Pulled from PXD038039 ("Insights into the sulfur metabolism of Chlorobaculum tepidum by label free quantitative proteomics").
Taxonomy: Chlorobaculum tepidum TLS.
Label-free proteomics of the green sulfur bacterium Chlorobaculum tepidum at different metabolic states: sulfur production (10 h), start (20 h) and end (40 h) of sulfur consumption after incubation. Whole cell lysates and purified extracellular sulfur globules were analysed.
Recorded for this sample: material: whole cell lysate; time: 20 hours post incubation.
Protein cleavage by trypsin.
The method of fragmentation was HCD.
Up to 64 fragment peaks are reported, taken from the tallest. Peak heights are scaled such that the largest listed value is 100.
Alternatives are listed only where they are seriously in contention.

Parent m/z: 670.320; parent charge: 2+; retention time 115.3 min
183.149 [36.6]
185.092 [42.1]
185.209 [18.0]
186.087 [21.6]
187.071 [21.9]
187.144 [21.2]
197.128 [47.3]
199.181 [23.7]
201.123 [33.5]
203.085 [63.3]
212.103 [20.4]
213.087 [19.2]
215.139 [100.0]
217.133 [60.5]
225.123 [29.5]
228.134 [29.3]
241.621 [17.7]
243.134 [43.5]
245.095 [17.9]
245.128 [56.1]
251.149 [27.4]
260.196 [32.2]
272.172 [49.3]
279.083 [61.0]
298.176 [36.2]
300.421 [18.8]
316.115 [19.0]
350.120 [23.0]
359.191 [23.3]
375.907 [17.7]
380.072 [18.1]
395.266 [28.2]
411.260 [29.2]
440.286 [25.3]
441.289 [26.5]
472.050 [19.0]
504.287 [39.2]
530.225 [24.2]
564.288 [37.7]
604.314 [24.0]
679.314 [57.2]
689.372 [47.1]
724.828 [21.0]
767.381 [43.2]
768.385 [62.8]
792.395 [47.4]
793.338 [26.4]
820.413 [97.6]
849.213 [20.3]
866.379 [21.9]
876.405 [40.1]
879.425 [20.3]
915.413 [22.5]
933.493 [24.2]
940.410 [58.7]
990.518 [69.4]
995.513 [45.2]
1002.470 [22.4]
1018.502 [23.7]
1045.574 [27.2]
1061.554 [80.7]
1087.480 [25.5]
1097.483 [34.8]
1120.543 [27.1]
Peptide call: MM[Oxidation]AGIMAAQPFR (0.60) / M[Oxidation]MAGIMAAQPFR (0.35)
The site of the modification is ambiguous.
What each peak is (first sequence):
183.149 [36.6] "none"
185.092 [42.1] "none"
185.209 [18.0] "none"
186.087 [21.6] "none"
187.071 [21.9] "none"
187.144 [21.2] "none"
197.128 [47.3] "none"
199.181 [23.7] "none"
201.123 [33.5] "none"
203.085 [63.3] "none"
212.103 [20.4] "none"
213.087 [19.2] "none"
215.139 [100.0] "none"
217.133 [60.5] "none"
225.123 [29.5] "none"
228.134 [29.3] "none"
241.621 [17.7] "none"
243.134 [43.5] "none"
245.095 [17.9] "none"
245.128 [56.1] "none"
251.149 [27.4] "none"
260.196 [32.2] "none"
272.172 [49.3] "none"
279.083 [61.0] "b2+"
298.176 [36.2] "none"
300.421 [18.8] "none"
316.115 [19.0] "none"
350.120 [23.0] "b3+"
359.191 [23.3] "none"
375.907 [17.7] "none"
380.072 [18.1] "none"
395.266 [28.2] "none"
411.260 [29.2] "none"
440.286 [25.3] "none"
441.289 [26.5] "none"
472.050 [19.0] "none"
504.287 [39.2] "none"
530.225 [24.2] "none"
564.288 [37.7] "none"
604.314 [24.0] "none"
679.314 [57.2] "none"
689.372 [47.1] "y6+"
724.828 [21.0] "none"
767.381 [43.2] "none"
768.385 [62.8] "none"
792.395 [47.4] "none"
793.338 [26.4] "b8+"
820.413 [97.6] "y7+"
849.213 [20.3] "none"
866.379 [21.9] "none"
876.405 [40.1] "none"
879.425 [20.3] "none"
915.413 [22.5] "none"
933.493 [24.2] "y8+"
940.410 [58.7] "none"
990.518 [69.4] "y9+"
995.513 [45.2] "none"
1002.470 [22.4] "none"
1018.502 [23.7] "none"
1045.574 [27.2] "none"
1061.554 [80.7] "y10+"
1087.480 [25.5] "none"
1097.483 [34.8] "none"
1120.543 [27.1] "none"